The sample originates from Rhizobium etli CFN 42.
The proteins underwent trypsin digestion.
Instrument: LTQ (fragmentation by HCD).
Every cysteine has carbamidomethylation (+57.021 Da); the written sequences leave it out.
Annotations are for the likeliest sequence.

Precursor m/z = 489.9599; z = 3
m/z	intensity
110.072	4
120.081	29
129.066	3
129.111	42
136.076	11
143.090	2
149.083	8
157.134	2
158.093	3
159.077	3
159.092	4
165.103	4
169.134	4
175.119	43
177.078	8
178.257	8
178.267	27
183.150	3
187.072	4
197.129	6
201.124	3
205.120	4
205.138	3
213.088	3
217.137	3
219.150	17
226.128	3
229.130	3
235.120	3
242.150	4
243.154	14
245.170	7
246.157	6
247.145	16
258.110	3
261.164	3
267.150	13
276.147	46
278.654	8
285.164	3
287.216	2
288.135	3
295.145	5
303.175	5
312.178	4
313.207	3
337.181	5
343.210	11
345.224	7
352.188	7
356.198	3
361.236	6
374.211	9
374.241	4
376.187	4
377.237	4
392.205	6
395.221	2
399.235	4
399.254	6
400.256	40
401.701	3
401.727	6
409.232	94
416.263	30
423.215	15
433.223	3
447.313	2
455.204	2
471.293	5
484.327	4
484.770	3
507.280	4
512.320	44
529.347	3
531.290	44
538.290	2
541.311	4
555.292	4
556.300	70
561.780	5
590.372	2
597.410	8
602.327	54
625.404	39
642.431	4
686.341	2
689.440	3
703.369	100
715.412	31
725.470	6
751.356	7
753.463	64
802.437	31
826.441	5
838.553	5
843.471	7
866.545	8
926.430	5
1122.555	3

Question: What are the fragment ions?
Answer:
- 175.119: y1
- 246.157: y2
- 345.224: y3
- 416.263: y4
- 531.290: y5
- 602.327: y6
- 715.412: y7
- 843.471: y8
- 399.235: b3
- 512.320: b4
- 625.404: b5
- 313.207: b5^2+
- 753.463: b6
- 377.237: b6^2+
- 866.545: b7
- 158.093: y1-17
- 229.130: y2-17
- 826.441: y8-17
- 484.327: a4
- 597.410: a5
- 725.470: a6
- 838.553: a7
- 242.150: internal AVA
- 258.110: internal ADA

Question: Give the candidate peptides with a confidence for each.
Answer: RLELLQIADAVAR (0.99)

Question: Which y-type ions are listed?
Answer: y1, y2, y3, y4, y5, y6, y7 and y8.

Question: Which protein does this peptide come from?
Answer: Transcription termination/antitermination protein NusA (nusA, Q2KDZ3), residues 7 to 19.

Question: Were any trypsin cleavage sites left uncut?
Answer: Missed after R1; count 1.

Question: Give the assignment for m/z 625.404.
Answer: Peak m/z 625.404 -> b5: the first 5 residues (RLELL), charge 1+.